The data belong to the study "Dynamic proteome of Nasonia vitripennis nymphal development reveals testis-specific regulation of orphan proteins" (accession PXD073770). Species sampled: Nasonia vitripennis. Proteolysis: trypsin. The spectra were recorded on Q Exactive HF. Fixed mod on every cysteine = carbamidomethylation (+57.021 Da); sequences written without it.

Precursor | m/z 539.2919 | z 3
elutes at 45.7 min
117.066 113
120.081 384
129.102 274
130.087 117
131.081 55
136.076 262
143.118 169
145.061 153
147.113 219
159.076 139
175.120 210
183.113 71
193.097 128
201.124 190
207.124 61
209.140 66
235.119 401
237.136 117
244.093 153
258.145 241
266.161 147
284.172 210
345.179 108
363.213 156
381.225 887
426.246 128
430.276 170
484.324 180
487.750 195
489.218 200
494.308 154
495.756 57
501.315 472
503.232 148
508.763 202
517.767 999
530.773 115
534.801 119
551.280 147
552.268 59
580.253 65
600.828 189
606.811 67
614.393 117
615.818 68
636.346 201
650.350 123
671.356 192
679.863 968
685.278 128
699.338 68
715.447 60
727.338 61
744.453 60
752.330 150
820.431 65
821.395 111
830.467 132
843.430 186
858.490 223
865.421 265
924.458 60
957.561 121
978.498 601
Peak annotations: 679.863 y12(2+), 381.225 y3, 129.102 y1-18, 258.145 b3, 858.490 y7, 147.113 y1, 284.172 y2, 636.346 y11(2+), 671.356 y12-17(2+), 600.828 y10(2+), 363.213 y3-18, 494.308 y4, 145.061 b2, 266.161 y2-18, 957.561 y8, 534.801 y9-17(2+), 130.087 y1-17, 117.066 a2, 345.179 b4, 744.453 y6
ID: SGISADQVNHLLPHK, 99%
PTMs: none
Formula: C70H114N22O22
Theoretical neutral mass: 1614.8478 Da
Error: +3.8 ppm
Intensity explained: 38%
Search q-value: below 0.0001
Observed mass: 1614.854 Da